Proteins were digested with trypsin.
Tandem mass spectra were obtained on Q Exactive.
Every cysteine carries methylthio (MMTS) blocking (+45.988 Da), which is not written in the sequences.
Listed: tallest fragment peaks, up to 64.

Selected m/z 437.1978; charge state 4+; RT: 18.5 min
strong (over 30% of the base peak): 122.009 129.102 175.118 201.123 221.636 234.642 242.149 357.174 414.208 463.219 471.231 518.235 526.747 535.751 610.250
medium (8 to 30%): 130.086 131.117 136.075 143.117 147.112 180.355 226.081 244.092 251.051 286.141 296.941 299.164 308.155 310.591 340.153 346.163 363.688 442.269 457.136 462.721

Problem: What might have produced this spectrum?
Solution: LQDIGCENTEEHRR
Confidence in the match: 0.99
Not ruled out: nothing close

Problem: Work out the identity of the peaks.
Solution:
m/z 357.174: b3+
m/z 471.231: y7++
m/z 175.118: y1+
m/z 414.208: y6++
m/z 242.149: b2+
m/z 526.747: y8-H2O++
m/z 234.642: y3++
m/z 535.751: y8++
m/z 610.250: y9++
m/z 244.092: QD internal
m/z 462.721: y7-NH3++
m/z 299.164: y4++
m/z 363.688: y5++
m/z 340.153: b3-NH3+
m/z 286.141: DIG internal

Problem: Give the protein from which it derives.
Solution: fructose-bisphosphate aldolase (LOC103518161, A0A3Q0JFN1), residues 44 to 57.